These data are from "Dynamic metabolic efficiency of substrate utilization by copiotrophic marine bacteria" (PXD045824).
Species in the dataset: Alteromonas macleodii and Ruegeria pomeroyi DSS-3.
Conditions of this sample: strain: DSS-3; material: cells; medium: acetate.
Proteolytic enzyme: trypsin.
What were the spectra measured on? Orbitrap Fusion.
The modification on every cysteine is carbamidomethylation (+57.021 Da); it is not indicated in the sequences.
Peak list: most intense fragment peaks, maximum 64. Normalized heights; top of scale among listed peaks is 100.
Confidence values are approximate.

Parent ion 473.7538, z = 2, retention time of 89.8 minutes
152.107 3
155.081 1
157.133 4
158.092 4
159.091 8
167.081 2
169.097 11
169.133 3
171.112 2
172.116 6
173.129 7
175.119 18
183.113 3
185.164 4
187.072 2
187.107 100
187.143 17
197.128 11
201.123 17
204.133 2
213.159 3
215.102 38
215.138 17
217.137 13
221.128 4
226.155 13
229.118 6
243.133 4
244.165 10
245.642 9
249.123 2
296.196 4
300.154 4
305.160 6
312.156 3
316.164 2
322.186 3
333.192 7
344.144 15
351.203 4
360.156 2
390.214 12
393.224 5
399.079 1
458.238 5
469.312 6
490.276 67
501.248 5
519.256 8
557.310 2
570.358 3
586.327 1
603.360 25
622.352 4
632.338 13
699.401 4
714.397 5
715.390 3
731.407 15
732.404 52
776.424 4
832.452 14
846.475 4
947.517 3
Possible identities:
1. DVELPAFR (prob. 99%)
Modifications: none; Elemental formula: C43H67N11O13; Theoretical neutral mass: 945.4920 Da; Precursor mass error: +1.1 ppm; Share of listed intensity explained: 59%; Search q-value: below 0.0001; Protein match: ATPase, AFG1 family (SPO3819, Q5LLV2); Location: 244-251; Protein's organism: Ruegeria pomeroyi; Measured neutral mass: 945.493 Da
Peak assignments:
mz,ion
187.107,a2
490.276,y4
732.404,y6
215.102,b2
603.360,y5
175.119,y1
201.123,int VE-28
344.144,b3
169.097,int PA
245.642,y4^2+
229.118,int VE
305.160,y2-17
714.397,y6-18
393.224,y3
243.133,int EL
158.092,y1-17
322.186,y2
316.164,int PAF
Likely co-fragmented peptide: ITVLEGWK, charge 2, m/z 473.27; its peaks: b2 215.138, y2 333.192, y3 390.214, y4 519.256, y5 632.338, y6 731.407, y7 832.452